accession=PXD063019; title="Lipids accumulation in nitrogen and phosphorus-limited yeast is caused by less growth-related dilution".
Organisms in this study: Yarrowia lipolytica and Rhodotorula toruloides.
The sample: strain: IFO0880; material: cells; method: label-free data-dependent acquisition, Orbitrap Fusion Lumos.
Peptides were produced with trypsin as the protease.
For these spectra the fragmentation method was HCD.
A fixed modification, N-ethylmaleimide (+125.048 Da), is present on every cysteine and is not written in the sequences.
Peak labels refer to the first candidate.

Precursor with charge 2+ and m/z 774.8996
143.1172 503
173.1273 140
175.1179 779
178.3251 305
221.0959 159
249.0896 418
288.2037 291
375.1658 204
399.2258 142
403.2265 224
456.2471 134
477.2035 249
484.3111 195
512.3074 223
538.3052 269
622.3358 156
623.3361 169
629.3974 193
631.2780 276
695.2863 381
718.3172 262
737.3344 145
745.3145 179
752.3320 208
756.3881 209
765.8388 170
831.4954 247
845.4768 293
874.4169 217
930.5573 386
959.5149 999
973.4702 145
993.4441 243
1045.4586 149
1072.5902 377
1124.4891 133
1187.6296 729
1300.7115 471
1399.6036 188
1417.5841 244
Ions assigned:
y8	959.5149
y1	175.1179
y10	1187.6296
y11	1300.7115
b2	249.0896
y9	1072.5902
y7	845.4768
y2	288.2037
b4	477.2035
y3	403.2265
y5	629.3974
a2	221.0959
int. LDIN	456.2471
Candidate: M(ox)TLDINTDLIDLR (0.99)
Calculated mass: 1547.7865 Da | Bond coverage: 9 of 12 | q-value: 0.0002 | Neutral mass: 1547.785 Da